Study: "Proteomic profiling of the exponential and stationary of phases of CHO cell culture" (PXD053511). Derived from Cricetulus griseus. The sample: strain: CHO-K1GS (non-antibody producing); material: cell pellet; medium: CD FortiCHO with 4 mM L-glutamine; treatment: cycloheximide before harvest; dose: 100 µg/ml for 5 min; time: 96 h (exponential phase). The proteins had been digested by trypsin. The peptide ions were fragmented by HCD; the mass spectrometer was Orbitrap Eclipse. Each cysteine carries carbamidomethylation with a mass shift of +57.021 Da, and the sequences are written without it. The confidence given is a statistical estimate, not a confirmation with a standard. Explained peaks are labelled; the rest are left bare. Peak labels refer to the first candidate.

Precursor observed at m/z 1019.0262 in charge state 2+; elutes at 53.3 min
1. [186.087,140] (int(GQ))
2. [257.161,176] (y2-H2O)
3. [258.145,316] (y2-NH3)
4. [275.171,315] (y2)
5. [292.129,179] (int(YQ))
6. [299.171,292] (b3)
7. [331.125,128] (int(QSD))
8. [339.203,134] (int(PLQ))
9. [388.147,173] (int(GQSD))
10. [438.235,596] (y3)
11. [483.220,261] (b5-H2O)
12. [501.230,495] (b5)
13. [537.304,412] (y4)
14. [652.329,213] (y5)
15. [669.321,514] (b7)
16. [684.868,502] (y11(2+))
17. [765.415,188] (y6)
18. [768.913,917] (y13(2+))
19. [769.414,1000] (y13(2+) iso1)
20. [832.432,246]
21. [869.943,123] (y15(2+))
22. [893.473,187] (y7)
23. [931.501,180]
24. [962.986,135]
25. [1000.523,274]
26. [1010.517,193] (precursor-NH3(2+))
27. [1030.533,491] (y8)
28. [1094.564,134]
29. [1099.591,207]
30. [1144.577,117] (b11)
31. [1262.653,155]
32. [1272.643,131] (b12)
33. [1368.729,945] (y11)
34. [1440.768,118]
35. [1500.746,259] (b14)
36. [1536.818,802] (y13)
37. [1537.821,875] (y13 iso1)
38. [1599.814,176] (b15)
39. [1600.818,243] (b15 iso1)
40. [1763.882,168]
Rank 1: LGQSDPAPLQHQLDVYQK (high, 99%)
Modified residues: none | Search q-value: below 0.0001 | Taxon: Cricetulus griseus | Observed mass: 2036.038 Da